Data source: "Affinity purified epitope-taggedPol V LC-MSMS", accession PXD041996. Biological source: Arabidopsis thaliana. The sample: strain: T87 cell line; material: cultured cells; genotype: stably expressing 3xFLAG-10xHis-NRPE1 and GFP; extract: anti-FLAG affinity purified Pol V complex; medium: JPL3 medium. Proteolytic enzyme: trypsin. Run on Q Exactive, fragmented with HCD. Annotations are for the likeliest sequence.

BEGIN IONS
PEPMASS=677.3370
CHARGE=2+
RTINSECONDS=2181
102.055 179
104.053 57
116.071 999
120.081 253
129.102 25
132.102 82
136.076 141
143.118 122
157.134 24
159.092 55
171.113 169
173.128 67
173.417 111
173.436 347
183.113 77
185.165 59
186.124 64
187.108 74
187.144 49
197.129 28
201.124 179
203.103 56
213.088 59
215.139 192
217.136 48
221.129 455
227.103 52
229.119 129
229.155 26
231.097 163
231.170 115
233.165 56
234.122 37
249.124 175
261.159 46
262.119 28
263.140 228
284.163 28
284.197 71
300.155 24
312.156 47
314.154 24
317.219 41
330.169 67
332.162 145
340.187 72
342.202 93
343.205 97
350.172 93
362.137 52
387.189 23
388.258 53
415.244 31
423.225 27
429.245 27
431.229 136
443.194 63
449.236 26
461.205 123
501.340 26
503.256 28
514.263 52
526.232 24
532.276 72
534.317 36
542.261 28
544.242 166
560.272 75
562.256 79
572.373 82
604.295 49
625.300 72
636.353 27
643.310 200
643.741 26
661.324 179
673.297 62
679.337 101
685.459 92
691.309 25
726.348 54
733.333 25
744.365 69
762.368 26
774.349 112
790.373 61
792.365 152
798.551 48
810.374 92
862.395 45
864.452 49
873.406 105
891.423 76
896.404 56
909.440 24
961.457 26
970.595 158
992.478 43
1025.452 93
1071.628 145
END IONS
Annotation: 102.055 imm E; 104.053 imm M; 116.071 y1; 120.081 imm F; 197.129 y2-H2O; 215.139 y2; 221.129 a2; 249.124 b2; 312.156 internal VTE-H2O; 330.169 internal VTE; 332.162 b3-H2O; 350.172 b3; 362.137 internal TEM; 431.229 b4-H2O; 449.236 b4; 461.205 internal VTEM; 532.276 b5-H2O; 661.324 b6-H2O; 679.337 b6; 792.365 b7-H2O; 810.374 b7; 891.423 b8-H2O; 909.440 b8; 992.478 b9-H2O
Candidate peptides:
* TFTVTEMVTEVP (almost certain, 99%)
Mods: none
Elemental formula: C60H96N12O21S
Explained intensity: 40%
Cleavages seen: 8 of 11
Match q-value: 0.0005
Protein's organism: Streptococcus sp.
Measured neutral mass: 1352.659 Da